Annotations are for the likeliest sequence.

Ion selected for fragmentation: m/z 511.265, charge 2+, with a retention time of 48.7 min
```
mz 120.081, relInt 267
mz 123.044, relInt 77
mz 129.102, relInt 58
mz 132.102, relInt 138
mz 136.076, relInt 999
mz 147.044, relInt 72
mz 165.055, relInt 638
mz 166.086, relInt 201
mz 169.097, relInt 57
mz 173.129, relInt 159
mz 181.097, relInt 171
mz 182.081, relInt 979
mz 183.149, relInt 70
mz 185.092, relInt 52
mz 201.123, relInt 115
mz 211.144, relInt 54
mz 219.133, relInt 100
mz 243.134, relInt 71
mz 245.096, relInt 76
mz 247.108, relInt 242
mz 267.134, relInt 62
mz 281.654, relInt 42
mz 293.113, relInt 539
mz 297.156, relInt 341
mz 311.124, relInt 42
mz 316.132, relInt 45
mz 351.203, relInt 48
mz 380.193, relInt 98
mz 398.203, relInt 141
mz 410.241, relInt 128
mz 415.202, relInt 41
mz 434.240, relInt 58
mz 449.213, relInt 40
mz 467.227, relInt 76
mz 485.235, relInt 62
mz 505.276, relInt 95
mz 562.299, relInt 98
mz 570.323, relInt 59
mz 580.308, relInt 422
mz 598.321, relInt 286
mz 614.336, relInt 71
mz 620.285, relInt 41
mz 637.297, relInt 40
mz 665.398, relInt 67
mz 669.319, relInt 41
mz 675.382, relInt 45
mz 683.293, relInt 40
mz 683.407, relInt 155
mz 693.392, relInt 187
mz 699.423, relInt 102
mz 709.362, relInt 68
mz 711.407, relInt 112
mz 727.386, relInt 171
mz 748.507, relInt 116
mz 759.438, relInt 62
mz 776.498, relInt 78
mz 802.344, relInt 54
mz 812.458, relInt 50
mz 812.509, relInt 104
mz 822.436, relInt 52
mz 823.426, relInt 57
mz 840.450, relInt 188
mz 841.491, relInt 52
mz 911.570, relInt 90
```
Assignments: 136.076 = imm Y, 182.081 = y1, 293.113 = y2-H2O, 580.308 = b6-H2O, 297.156 = internal PAQ, 598.321 = b6, 840.450 = b8, 693.392 = b7-H2O, 173.129 = internal SL-CO, 683.407 = a7, 398.203 = internal PAQT, 410.241 = b4, 201.123 = internal SL, 711.407 = b7, 243.134 = internal LE, 183.149 = a2, 485.235 = internal PAQTS, 570.323 = a6, 169.097 = internal PA, 823.426 = b8-NH3, 211.144 = b2, 822.436 = b8-H2O, 812.458 = a8, 311.124 = y2
Candidate: LPAQTSLEY (0.98)
Elemental formula: C46H72N10O16; Intensity explained: 57%; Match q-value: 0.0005; Measured neutral mass: 1020.515 Da

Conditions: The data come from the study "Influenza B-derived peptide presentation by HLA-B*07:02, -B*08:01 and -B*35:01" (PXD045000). Organism(s): Homo sapiens. Experimental condition: strain: C1R.B*35:01; material: B-lymphoblastoid cells; genotype: transfected with HLA-B*35:01; treatment: uninfected; extract: HLA class I peptides immunopurified with W6/32 antibody; fraction: pool 4. Digestion enzyme: none used. These spectra were measured on Q Exactive.